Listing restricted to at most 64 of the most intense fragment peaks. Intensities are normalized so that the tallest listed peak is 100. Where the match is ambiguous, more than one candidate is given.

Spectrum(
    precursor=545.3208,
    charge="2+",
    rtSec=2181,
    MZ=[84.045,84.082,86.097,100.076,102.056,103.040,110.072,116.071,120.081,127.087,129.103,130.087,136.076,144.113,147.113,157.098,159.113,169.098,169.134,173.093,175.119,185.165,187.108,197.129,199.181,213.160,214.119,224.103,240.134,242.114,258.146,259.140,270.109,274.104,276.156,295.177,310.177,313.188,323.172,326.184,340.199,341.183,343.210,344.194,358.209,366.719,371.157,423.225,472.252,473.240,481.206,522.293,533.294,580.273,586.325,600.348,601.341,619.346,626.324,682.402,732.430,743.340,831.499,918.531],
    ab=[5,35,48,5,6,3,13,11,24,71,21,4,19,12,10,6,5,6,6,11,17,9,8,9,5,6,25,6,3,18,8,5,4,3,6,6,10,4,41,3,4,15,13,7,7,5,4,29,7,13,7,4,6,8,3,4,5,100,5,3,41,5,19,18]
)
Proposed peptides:
1) K[Carbamyl]SVLPVFEK | probable, 85%
Formula: C51H84N12O14
Calculated monoisotopic mass: 1088.6230 Da
Precursor error: +3.7 ppm
Intensity explained: 61%
Species: Candidatus Nitrospira
Observed mass: 1088.627 Da
What each peak is:
y1	147.113
y2	276.156
y3	423.225
y4	522.293
y5	619.346
y5^2	310.177
y6	732.430
y6^2	366.719
y7	831.499
y8	918.531
b2	259.140
b3	358.209
y1-H2O	129.103
y1-NH3	130.087
y2-H2O	258.146
y5-H2O	601.341
b2-NH3	242.114
b3-H2O	340.199
b3-NH3	341.183
a1	144.113
int(SV-CO)	159.113
int(SV-H2O)	169.098
int(PV-CO)	169.134
int(VL-CO)	185.165
int(SV)	187.108
int(PV)	197.129
int(VL)	213.160
int(PVFE)	473.240
Imm-E-H2O	84.045
Imm-K-NH3	84.082
Imm-L/I	86.097
Imm-E	102.056
Imm-F	120.081

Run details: Species: Candidatus Nitrospira inopinata. Proteomics of the comammox bacterium Nitrospira inopinata grown on guanidine or ammonium as sole substrate. The design compares protein expression between the two substrate treatments, with replicate cultures. Proteins were subjected to digestion with trypsin. The spectra come from Q Exactive HF, and fragmentation was by HCD.